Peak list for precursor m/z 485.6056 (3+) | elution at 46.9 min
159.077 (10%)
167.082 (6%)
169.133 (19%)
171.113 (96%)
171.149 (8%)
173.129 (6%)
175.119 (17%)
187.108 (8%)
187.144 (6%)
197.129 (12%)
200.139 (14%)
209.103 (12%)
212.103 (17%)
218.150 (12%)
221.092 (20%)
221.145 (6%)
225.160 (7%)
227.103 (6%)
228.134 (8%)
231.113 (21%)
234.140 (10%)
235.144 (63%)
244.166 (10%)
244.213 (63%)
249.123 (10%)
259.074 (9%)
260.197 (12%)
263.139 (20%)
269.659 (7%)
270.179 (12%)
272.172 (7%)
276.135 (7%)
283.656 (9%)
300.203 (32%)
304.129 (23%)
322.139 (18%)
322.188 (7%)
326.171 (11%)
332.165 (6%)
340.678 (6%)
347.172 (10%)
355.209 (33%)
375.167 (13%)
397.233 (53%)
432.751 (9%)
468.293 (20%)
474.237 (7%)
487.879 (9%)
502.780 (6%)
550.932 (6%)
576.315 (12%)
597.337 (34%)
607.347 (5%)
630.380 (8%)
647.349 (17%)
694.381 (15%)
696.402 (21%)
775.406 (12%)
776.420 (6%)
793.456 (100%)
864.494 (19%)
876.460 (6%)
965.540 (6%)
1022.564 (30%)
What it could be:
1) AVVYGTAPVEIHAK	0.99
Chemical formula: C67H107N17O19
Calculated mass: 1453.7929 Da
Mass error: +1.4 ppm
Share of listed intensity explained: 64%
Backbone bonds with an ion: 11 of 13
Protein: NAD(FAD)-dependent dehydrogenase, putative (EHI_099700, C4M6H3)
Organism: Entamoeba histolytica
Residues the ladder does not order: A1-V2, A13-K14
Annotation:
159.077,internal-GT
169.133,internal-PV-CO
171.113,b2
197.129,internal-PV
200.139,y2-H2O
209.103,internal-HA
218.150,y2
221.092,internal-YG
235.144,internal-VY-CO
263.139,internal-VY
270.179,b3
304.129,internal-YGT-H2O
322.139,internal-YGT
322.188,internal-IHA
326.171,internal-PVE
355.209,y3
397.233,y7^2
432.751,y8^2
468.293,y4
502.780,y10-H2O^2
576.315,internal-PVEIH
597.337,y5
647.349,internal-PVEIHA
696.402,y6
793.456,y7
864.494,y8
965.540,y9
1022.564,y10

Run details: Sample species: Entamoeba histolytica HM-1:IMSS. Recorded for this sample: strain: HM-1:IMSS; material: trophozoites; genotype: HA-EhRacM overexpression; treatment: DSP crosslinking; medium: BIS medium; extract: anti-HA co-immunoprecipitation eluate. Digest: trypsin. Acquisition instrument: Orbitrap Fusion Lumos.